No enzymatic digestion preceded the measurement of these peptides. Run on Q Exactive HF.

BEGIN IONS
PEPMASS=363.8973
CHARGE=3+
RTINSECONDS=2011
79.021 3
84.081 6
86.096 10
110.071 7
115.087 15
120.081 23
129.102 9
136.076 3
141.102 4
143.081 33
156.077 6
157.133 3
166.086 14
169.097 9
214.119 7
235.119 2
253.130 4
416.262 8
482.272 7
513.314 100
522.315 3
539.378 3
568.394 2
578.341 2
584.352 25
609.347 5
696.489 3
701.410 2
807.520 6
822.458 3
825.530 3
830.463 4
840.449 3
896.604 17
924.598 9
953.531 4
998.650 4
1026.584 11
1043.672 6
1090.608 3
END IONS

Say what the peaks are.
{"y1 +F": 166.086, "b5": 568.394, "b6 +K": 696.489, "b7 +E": 825.530, "b8 +V": 924.598, "b7-H2O": 807.520, "a2": 157.133, "a8": 896.604, "imm. K-NH3": 84.081, "imm. L/I": 86.096, "imm. F": 120.081}

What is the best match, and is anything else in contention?
AIRKVKEVF
Certainty: 99%
Not ruled out: none

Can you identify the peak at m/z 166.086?
Peak m/z 166.086 -> y1: the last residue (F), charge 1+.

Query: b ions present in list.
b5, b6, b7 and b8.

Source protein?
GTPase IMAP family member 5 (GIMAP5, Q96F15, Homo sapiens), residues 130 to 138.

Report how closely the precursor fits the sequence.
Against the calculated m/z of 363.8975, the error is -0.5 ppm.